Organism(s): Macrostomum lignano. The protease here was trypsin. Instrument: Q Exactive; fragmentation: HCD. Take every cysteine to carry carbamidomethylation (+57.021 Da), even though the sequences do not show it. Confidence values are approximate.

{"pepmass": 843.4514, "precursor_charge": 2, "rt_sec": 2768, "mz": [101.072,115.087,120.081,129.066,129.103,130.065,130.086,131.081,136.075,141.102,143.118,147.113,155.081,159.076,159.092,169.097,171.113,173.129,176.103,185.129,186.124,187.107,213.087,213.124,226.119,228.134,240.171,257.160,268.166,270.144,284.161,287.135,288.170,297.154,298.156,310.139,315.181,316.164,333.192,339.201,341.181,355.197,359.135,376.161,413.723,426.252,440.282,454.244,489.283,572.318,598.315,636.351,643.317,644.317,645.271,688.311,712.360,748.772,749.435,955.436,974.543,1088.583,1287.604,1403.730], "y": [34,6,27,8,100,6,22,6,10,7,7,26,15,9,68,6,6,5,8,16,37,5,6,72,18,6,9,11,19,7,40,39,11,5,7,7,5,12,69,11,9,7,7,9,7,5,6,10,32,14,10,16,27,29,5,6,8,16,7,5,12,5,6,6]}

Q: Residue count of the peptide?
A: A total of 15 residues.

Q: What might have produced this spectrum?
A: (ac)-AVAGKENPQLFGVWK
Estimated confidence: very strong, 99%

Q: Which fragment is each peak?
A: 101.07 is immonium Q, 120.08 is immonium F, 129.07 is int(AG), 129.10 is y1-H2O, 130.09 is y1-NH3, 143.12 is int(VA-CO), 147.11 is y1, 159.09 is immonium W, 171.11 is int(VA), 185.13 is a2, 186.12 is int(GK), 213.12 is b2, 226.12 is int(PQ), 228.13 is int(VAG), 257.16 is int(AGK), 284.16 is b3, 315.18 is y2-H2O, 316.16 is y2-NH3, 333.19 is y2, 339.20 is int(PQL), 341.18 is b4, 489.28 is y4, 598.32 is b6, 636.35 is y5, 712.36 is b7, 749.44 is y6, 974.54 is y8, 1088.58 is y9